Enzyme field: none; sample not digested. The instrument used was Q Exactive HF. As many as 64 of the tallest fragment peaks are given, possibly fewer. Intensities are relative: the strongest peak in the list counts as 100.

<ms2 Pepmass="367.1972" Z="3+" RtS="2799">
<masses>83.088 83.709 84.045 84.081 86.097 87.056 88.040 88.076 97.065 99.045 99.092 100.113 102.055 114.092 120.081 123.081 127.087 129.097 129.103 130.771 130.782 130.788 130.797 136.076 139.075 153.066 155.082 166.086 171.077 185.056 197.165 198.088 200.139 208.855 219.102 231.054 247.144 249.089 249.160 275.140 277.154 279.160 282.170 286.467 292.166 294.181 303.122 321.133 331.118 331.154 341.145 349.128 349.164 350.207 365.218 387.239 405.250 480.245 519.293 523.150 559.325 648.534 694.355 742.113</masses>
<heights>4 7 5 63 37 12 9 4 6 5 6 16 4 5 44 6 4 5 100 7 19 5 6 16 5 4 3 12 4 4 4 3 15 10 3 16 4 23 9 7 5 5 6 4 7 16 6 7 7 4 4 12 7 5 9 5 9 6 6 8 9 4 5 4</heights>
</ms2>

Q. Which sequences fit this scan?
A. KYINTDAKF (very strong)

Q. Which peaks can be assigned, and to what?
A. 84.081: immonium K-17, 86.097: immonium L/I, 87.056: immonium N, 88.040: immonium D, 120.081: immonium F, 136.076: immonium Y, 166.086: y1, 275.140: b2-17, 277.154: y2-17, 292.166: b2, 294.181: y2, 365.218: y3, 387.239: b3-18, 405.250: b3, 480.245: y4, 519.293: b4